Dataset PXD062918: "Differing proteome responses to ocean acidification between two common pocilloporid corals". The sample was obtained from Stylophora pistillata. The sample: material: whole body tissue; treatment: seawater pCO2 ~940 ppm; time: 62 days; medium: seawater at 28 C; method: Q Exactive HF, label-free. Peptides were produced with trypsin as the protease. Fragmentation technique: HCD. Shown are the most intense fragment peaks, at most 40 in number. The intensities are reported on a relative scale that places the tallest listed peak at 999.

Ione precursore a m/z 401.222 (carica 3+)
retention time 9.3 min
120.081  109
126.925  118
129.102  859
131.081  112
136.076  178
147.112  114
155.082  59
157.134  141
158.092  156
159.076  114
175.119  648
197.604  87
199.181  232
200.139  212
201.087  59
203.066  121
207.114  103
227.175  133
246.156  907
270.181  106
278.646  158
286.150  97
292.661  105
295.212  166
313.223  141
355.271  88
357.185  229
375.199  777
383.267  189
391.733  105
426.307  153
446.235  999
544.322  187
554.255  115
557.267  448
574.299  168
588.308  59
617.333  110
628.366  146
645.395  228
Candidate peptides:
* AKLLSDQAEAR (prob. 0.99)
Elemental formula: C50H88N16O18
Intensity explained: 64%
Cleavages seen: 8 of 10
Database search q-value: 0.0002
Source protein: Ribosomal protein L19 (RpL19, A0A2B4SE81)
Peak assignments:
y1 175.12
y2 246.16
y3 375.20
y4 446.24
y5 574.30
b2 200.14
b3 313.22
b4 426.31
b6 628.37
y1-NH3 158.09
y3-H2O 357.19
y5-NH3 557.27
y5-H2O++ 278.65
b3-H2O 295.21
internal LL-CO 199.18
internal AE 201.09
internal SD 203.07
internal LL 227.18
internal KLL 355.27